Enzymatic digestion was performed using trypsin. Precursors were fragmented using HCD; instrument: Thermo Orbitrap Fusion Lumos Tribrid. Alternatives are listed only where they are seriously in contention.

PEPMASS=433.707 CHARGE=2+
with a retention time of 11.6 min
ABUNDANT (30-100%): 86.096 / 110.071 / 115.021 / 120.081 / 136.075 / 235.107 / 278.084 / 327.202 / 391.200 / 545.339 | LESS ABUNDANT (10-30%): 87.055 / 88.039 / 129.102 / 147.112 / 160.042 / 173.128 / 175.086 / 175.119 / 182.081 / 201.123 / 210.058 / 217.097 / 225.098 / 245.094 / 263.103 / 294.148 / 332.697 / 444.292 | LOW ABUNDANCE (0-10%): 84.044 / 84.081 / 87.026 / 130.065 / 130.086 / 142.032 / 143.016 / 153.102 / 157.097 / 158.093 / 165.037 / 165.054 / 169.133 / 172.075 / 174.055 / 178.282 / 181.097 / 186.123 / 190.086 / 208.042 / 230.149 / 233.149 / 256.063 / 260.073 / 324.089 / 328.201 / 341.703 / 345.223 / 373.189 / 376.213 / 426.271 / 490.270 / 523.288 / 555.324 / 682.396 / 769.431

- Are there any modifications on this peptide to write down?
  Yes. To report: oxidation on M6.

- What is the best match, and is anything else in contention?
  DFNVPM(ox)K - very high

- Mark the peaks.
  [(84.081, "K-17 immonium"), (87.055, "N immonium"), (88.039, "a1"), (120.081, "F immonium"), (129.102, "y1-18"), (130.086, "y1-17"), (147.112, "y1"), (230.149, "y2-64"), (235.107, "a2"), (245.094, "b2-18"), (263.103, "b2"), (294.148, "y2"), (327.202, "y3-64"), (373.189, "y3-18"), (391.200, "y3"), (426.271, "y4-64"), (490.270, "y4")]

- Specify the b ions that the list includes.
  b2.